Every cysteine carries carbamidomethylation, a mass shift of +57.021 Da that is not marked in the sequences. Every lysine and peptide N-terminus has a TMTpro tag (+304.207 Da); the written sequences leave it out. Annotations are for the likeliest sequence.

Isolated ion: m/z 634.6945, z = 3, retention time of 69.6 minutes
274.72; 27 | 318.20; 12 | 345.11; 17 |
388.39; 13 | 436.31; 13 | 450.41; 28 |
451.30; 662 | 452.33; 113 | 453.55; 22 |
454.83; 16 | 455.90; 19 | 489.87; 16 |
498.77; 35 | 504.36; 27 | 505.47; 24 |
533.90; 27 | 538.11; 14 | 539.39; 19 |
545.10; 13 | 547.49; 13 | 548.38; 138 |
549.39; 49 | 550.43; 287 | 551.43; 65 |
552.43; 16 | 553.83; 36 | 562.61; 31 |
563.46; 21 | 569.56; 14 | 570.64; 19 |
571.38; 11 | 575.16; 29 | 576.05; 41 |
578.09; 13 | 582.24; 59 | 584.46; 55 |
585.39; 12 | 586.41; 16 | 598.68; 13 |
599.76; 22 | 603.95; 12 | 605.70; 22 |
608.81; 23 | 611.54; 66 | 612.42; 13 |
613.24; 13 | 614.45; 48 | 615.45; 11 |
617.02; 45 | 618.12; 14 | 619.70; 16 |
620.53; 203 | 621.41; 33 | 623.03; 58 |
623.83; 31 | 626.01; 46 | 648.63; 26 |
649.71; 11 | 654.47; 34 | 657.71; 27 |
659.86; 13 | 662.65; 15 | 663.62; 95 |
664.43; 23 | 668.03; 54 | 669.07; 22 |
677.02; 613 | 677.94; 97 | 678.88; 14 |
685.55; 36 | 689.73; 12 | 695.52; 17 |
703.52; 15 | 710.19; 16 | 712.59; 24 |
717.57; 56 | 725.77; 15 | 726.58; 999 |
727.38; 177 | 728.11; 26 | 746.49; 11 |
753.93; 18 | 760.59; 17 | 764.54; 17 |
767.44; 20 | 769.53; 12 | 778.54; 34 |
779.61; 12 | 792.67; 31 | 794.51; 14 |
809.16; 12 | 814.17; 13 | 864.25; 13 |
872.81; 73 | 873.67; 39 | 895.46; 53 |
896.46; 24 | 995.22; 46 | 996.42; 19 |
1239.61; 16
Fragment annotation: 451.30: y1; 550.43: y2; 663.62: y3; 778.54: y4; 504.36: y6++; 654.47: b3; 767.44: b4; 895.46: b5; 498.77: b6++; 620.53: b8++; 677.02: b9++; 726.58: b10++; 452.33: y1 iso1; 551.43: y2 iso1; 664.43: y3 iso1; 779.61: y4 iso1; 896.46: b5 iso1
Top candidate: MSMLQTQDLVK, probability 99%
Modified residues: only the fixed ones
Matched intensity: 58%
Cleavages seen: 8 of 10
Protein match: Delta(3,5)-Delta(2,4)-dienoyl-CoA isomerase, mitochondrial (ECH1, Q13011)
Protein's organism: Homo sapiens
Neutral mass: 1901.062 Da
Cleavage: one end was not made by the enzyme
Order not fixed by the main ion series: M1-M3

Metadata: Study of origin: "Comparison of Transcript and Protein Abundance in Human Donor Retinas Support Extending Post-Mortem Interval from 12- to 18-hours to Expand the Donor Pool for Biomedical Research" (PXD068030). organism=Homo sapiens. Digestion of the proteins employed trypsin. The peptide ions were fragmented by CID; the mass spectrometer was Orbitrap Eclipse. Fragment masses are of low resolution, good to about 0.5 m/z.